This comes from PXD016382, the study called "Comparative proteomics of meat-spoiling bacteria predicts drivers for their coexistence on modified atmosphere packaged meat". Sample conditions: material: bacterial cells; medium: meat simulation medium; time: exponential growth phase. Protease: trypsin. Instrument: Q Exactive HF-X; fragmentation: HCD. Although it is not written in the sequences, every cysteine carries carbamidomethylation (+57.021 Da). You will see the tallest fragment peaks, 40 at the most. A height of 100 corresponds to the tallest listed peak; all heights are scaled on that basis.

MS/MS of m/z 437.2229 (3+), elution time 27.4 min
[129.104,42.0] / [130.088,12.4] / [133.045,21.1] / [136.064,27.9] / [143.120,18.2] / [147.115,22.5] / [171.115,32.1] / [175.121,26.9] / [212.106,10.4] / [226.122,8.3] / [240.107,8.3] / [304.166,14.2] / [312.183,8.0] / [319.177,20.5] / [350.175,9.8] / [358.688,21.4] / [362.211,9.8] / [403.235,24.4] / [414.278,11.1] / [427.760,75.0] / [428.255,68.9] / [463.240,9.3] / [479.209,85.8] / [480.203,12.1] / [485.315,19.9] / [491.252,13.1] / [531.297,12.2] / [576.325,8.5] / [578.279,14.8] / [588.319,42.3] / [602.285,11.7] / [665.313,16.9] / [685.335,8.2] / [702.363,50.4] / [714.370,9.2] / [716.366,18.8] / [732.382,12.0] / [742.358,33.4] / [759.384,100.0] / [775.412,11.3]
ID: KTALACSVCGSR (confidence 99%)
Modifications: only the fixed ones
Formula: C51H92N18O18S2
Monoisotopic mass: 1308.6278 Da
Precursor neutral mass: 1308.647 Da
Stretches of unproven order: K1-L4, G10-S11
Fragment ions:
[129.104,42.0] "unassigned" / [130.088,12.4] "unassigned" / [133.045,21.1] "immonium C(cam)" / [136.064,27.9] "unassigned" / [143.120,18.2] "unassigned" / [147.115,22.5] "unassigned" / [171.115,32.1] "unassigned" / [175.121,26.9] "y1" / [212.106,10.4] "unassigned" / [226.122,8.3] "unassigned" / [240.107,8.3] "y4^2+" / [304.166,14.2] "unassigned" / [312.183,8.0] "unassigned" / [319.177,20.5] "y3" / [350.175,9.8] "unassigned" / [358.688,21.4] "unassigned" / [362.211,9.8] "unassigned" / [403.235,24.4] "unassigned" / [414.278,11.1] "b4" / [427.760,75.0] "unassigned" / [428.255,68.9] "unassigned" / [463.240,9.3] "unassigned" / [479.209,85.8] "y4" / [480.203,12.1] "unassigned" / [485.315,19.9] "b5" / [491.252,13.1] "unassigned" / [531.297,12.2] "unassigned" / [576.325,8.5] "unassigned" / [578.279,14.8] "y5" / [588.319,42.3] "unassigned" / [602.285,11.7] "unassigned" / [665.313,16.9] "y6" / [685.335,8.2] "unassigned" / [702.363,50.4] "unassigned" / [714.370,9.2] "b7-18" / [716.366,18.8] "unassigned" / [732.382,12.0] "b7" / [742.358,33.4] "unassigned" / [759.384,100.0] "unassigned" / [775.412,11.3] "unassigned"